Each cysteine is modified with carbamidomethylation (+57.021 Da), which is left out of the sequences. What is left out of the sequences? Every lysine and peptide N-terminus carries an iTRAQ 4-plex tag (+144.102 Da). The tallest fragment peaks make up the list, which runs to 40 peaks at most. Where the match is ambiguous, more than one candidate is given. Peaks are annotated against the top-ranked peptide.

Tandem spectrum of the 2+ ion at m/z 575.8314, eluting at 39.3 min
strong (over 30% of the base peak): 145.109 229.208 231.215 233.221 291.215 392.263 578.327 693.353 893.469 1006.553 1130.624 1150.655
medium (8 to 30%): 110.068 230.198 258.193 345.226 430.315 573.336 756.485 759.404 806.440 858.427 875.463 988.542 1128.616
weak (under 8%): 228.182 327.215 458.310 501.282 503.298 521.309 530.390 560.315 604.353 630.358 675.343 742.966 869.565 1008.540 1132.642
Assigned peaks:
291.215 y1 +K
392.263 y2 +T
521.309 y3 +E
578.327 y4 +G
693.353 y5 +N[Deamidated]
806.440 y6 +L
893.469 y7 +S
258.193 b1 +L
345.226 b2 +S
458.310 b3 +L
573.336 b4 +N[Deamidated]
630.358 b5 +G
759.404 b6 +E
503.298 y3-H2O
560.315 y4-H2O
675.343 y5-H2O
875.463 y7-H2O
327.215 b2-H2O
230.198 a1
430.315 a3
1150.655 precursor
145.109 tag ion
Call: LSLN[Deamidated]GETK
Confidence: 0.99
Mods: deamidation on N4 | Bonds covered: 7 of 7 | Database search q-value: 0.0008 | Protein: Large ribosomal subunit protein bL25 (rplY, Q5F9F4) | Protein positions: 64-71 | Species: Neisseria gonorrhoeae | Measured neutral mass: 1149.648 Da | Residues whose order the peaks leave open: none

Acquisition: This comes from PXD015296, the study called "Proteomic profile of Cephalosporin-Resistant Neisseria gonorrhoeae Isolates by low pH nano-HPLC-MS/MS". Derived from Neisseria gonorrhoeae. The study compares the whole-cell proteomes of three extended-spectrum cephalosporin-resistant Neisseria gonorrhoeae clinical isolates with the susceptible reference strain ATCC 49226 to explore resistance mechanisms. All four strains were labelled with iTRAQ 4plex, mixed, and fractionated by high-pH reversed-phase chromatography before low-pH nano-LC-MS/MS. Sample details: material: cells; medium: GC agar; time: 20 h growth; extract: whole-cell lysate, tryptic peptides; itraq channels: reference strain ATCC 49226 (114) and three cephalosporin-resistant clinical isolates (115, 116, 117). Proteolysis was carried out with trypsin. Analysis was carried out on Q Exactive.